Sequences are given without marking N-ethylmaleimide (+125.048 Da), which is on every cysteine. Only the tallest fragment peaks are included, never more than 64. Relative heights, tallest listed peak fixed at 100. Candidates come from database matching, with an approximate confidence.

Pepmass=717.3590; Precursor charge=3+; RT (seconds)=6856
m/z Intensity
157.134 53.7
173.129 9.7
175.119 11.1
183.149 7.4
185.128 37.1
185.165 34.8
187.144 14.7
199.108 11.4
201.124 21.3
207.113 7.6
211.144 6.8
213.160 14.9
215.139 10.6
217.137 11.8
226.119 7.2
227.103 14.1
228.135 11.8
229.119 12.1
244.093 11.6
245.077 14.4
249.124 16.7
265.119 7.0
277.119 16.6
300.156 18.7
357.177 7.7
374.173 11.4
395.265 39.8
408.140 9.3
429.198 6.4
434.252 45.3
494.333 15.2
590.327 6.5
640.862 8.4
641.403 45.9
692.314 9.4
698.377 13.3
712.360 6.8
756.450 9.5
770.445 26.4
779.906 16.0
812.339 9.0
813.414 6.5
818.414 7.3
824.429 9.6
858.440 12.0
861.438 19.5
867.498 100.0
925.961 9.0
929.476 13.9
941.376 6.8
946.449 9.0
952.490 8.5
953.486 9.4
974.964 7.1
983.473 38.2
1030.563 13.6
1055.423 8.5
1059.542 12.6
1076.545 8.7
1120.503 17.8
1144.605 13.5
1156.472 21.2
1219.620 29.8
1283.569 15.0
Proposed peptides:
1. ALDEYYDK[+8.0142]NYPEFVPLR[+10.0083], almost certain
Modifications: a heavy SILAC label on K8 and a heavy SILAC label on R17
Molecular formula: C88[13C]12H142N16[15N]6O30
Calculated mass: 2149.0487 Da
Mass error: +3.0 ppm
From protein: V-type proton ATPase catalytic subunit A isoform 1 (Vha68-1, P48602)
Location: 457-473
Measured neutral mass: 2149.055 Da
Residues the ladder does not order: A1-L2, P15-L16
Identified fragments:
| m/z | ion |
|---|---|
| 395.265 | y3 |
| 494.333 | y4 |
| 641.403 | y5 |
| 770.445 | y6 |
| 867.498 | y7 |
| 434.252 | y7^2 |
| 1030.563 | y8 |
| 1144.605 | y9 |
| 640.862 | y10^2 |
| 698.377 | y11^2 |
| 779.906 | y12^2 |
| 861.438 | y13^2 |
| 925.961 | y14^2 |
| 185.128 | b2 |
| 300.156 | b3 |
| 429.198 | b4 |
| 1120.503 | b9 |
| 1283.569 | b10 |
| 983.473 | b16^2 |
| 974.964 | b16-NH3^2 |
| 157.134 | a2 |
| 183.149 | internal PL-CO |
| 199.108 | internal PE-CO |
| 201.124 | internal LD-CO |
| 211.144 | internal PL |
| 227.103 | internal PE |
| 229.119 | internal LD |
| 245.077 | internal DE |
| 249.124 | internal EF-CO |
| 277.119 | internal EF |
| 374.173 | internal PEF |
| 408.140 | internal DEY |

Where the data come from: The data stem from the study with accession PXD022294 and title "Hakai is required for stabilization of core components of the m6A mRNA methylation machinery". Species of origin: Drosophila melanogaster. Conditions of this sample: strain: S2R+; material: cells; silac mix: Hakai knockdown (heavy) vs lacZ control knockdown (light), forward. The digestion used trypsin. The measurements used Q Exactive Plus as the mass spectrometer and HCD for fragmentation.